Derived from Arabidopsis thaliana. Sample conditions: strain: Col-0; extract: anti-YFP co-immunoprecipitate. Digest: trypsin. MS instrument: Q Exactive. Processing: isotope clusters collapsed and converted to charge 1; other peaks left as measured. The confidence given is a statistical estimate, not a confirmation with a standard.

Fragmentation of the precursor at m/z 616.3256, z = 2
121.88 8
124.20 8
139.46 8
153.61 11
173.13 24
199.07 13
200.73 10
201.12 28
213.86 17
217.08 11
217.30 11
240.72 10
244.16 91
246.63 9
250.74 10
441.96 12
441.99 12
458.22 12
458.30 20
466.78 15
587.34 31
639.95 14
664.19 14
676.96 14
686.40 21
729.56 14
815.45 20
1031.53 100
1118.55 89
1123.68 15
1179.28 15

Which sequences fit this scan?
LSSEEVETLPK (99%)

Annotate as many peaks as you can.
173.13 a2, 199.07 internal SE-H2O, 201.12 b2, 217.08 internal SE, 244.16 y2, 458.30 y4, 587.34 y5, 686.40 y6, 815.45 y7, 1031.53 y9, 1118.55 y10

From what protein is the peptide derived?
Protein NUCLEOLAR FACTOR 1 (NOF1, Q8H1E7), residues 189 to 199 (shared; other genes: 3).